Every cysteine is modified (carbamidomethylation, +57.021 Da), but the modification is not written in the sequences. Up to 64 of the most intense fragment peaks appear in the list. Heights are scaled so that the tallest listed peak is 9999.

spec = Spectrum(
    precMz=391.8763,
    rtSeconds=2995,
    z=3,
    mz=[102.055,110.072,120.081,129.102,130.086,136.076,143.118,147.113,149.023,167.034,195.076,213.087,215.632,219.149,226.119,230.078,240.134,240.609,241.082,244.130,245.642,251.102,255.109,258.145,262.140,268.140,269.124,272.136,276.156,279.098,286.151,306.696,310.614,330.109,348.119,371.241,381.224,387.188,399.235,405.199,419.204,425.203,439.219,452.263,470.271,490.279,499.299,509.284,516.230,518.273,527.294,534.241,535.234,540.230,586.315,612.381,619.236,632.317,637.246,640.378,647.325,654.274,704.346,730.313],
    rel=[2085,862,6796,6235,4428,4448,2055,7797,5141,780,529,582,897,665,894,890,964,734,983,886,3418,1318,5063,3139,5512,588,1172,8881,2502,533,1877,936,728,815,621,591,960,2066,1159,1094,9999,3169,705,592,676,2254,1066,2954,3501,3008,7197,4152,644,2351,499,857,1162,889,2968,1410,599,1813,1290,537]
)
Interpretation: ERIAGLEEEK - 0.99
Elemental formula: C49H84N14O19; Monoisotopic mass: 1172.6037 Da; Mass error: +2.9 ppm; Share of listed intensity explained: 41%; Bond coverage: 8 of 9; From protein: Golgin subfamily B member 1 (GOLGB1, Q14789); Location: 1847-1856; Protein's organism: Homo sapiens; Order taken from the database: E1-R2
Annotated peaks:
mz,ion
147.113,y1
276.156,y2
405.199,y3
534.241,y4
647.325,y5
704.346,y6
286.151,b2
399.235,b3
470.271,b4
527.294,b5
640.378,b6
129.102,y1-H2O
130.086,y1-NH3
258.145,y2-H2O
387.188,y3-H2O
516.230,y4-H2O
268.140,b2-H2O
269.124,b2-NH3
381.224,b3-H2O
452.263,b4-H2O
509.284,b5-H2O
102.055,a1
371.241,a3
499.299,a5
612.381,a6

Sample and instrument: The analysed material came from Homo sapiens. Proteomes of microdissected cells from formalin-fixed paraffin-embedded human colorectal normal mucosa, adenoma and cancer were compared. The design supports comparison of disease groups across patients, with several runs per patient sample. The sample: material: colorectal tissue, microdissected cells (FFPE); clinical group: adenoma. Cleaved with trypsin. The method of fragmentation was HCD.